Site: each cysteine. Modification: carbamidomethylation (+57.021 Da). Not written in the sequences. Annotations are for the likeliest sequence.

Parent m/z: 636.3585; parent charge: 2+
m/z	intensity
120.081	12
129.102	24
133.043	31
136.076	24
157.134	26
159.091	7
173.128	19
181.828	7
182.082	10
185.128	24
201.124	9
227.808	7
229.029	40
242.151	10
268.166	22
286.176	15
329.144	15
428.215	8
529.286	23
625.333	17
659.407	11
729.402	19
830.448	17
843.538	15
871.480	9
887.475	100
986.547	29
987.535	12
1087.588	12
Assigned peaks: 887.475: y8, 986.547: y9, 157.134: a2, 185.128: b2, 529.286: y4, 268.166: b3-18, 729.402: y6, 173.128: int(TV-28), 830.448: y7, 286.176: b3, 1087.588: y10, 201.124: int(TV), 159.091: W immonium
Candidates, best first:
1. ALTVGTSIPAWR, probability 99%
Mods: none | Molecular formula: C58H94N16O16 | Share of listed intensity explained: 56% | Cleavages seen: 6 of 11 | Protein: Protein FAM171A2 (FAM171A2, A8MVW0) | Measured neutral mass: 1270.702 Da

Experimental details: The biological source of the sample is Homo sapiens. Sample conditions: material: frontal cortex; clinical group: Alzheimer's disease. Proteins were proteolysed with trypsin. Spectra from Orbitrap Eclipse, fragmentation method HCD.